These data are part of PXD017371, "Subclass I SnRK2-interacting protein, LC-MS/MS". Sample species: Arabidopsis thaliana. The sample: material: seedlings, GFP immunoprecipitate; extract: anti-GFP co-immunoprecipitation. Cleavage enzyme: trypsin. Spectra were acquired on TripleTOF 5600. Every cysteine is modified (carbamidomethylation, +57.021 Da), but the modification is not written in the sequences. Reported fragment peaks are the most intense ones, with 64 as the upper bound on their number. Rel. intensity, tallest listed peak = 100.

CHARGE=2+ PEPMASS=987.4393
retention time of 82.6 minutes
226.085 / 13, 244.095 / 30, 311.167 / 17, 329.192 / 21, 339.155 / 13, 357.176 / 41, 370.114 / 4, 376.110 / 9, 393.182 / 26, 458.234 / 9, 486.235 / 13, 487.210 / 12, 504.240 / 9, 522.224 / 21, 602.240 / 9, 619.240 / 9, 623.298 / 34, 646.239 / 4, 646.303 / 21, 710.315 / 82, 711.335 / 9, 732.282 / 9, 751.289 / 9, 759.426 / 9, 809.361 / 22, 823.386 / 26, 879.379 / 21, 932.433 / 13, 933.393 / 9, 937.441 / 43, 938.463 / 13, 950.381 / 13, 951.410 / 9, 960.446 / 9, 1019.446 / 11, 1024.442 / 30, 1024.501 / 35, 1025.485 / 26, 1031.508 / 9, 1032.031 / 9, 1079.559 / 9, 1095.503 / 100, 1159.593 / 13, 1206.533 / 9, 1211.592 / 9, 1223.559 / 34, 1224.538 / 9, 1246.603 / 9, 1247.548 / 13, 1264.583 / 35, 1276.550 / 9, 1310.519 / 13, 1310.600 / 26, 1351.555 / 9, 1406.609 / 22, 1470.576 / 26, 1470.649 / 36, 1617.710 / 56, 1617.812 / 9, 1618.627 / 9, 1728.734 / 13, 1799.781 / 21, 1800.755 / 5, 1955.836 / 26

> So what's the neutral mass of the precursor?
1972.864 Da, found by subtracting 1.00728 from the m/z and multiplying the difference by 2.

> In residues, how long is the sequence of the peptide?
It has 17 residues.

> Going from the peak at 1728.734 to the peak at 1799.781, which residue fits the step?
The distance between the peaks is 71.047, which fits the residue mass of alanine (A), 71.037.

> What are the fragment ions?
710.315  y6
823.386  y7
937.441  y8
1095.503  y10
1223.559  y11
1310.600  y12
1470.649  y13
1617.710  y14
809.361  y14²⁺
244.095  b2
357.176  b3
504.240  b4
879.379  b7
1264.583  b11
1728.734  b15
1799.781  b16
329.192  y3-CH4SO
458.234  y4-CH4SO
1031.508  y10-CH4SO
1206.533  y11-NH3
1246.603  y12-CH4SO
226.085  b2-H2O
486.235  b4-H2O
487.210  b4-NH3
933.393  b8-NH3
1247.548  b11-NH3

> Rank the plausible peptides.
ENIFCSQASNLSTEM(ox)AR (firm)